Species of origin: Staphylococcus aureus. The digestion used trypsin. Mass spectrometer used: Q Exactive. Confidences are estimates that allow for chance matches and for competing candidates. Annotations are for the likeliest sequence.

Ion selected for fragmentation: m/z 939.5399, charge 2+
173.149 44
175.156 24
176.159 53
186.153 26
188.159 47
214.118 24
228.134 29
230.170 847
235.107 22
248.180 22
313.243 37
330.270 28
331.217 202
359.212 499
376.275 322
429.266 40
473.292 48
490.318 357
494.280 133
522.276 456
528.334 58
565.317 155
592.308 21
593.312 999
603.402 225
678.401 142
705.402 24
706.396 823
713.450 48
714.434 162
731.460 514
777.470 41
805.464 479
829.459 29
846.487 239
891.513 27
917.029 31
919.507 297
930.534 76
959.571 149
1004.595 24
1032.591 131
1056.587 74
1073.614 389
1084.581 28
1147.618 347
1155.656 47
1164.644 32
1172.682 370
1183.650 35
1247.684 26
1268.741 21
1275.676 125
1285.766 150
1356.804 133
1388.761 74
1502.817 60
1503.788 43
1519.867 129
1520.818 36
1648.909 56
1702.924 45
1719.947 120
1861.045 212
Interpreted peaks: 376.275 (y(1) +K(+229.16)), 490.318 (y(2) +N), 603.402 (y(3) +L), 731.460 (y(4) +Q), 846.487 (y(5) +D), 959.571 (y(6) +L), 1073.614 (y(7) +N), 1172.682 (y(8) +V), 1285.766 (y(9) +I), 1356.804 (y(10) +A), 1519.867 (y(11) +Y), 359.212 (b(1) +(+229.16)-E), 522.276 (b(2) +Y), 593.312 (b(3) +A), 706.396 (b(4) +I), 805.464 (b(5) +V), 919.507 (b(6) +N), 1032.591 (b(7) +L), 1147.618 (b(8) +D), 1275.676 (b(9) +Q), 1388.761 (b(10) +L), 1502.817 (b(11) +N), 473.292 (y(2)-NH3), 713.450 (y(4)-H2O), 714.434 (y(4)-NH3), 829.459 (y(5)-NH3), 1056.587 (y(7)-NH3), 1155.656 (y(8)-NH3), 1268.741 (y(9)-NH3), 331.217 (a(1)), 494.280 (a(2)), 565.317 (a(3)), 678.401 (a(4)), 777.470 (a(5)), 891.513 (a(6)), 1004.595 (a(7)), 1247.684 (a(9)), 930.534 (precursor-H2O++), 214.118 (VN internal), 228.134 (NL internal), 235.107 (YA internal), 230.170 (intact tag)
Candidate: (+229.16)-EYAIVNLDQLNK(+229.16) (prob. 99%)
Elemental formula: C79[13C]8H142N18[15N]2O25
Precursor mass error: -0.6 ppm
Share of listed intensity explained: 90%
Backbone bonds with an ion: 11 of 11
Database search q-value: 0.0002
Source protein: Large ribosomal subunit protein uL15 (rplO, P0A0F5)
Position in protein: 73-84
Protein's organism: Staphylococcus aureus
Observed mass: 1877.065 Da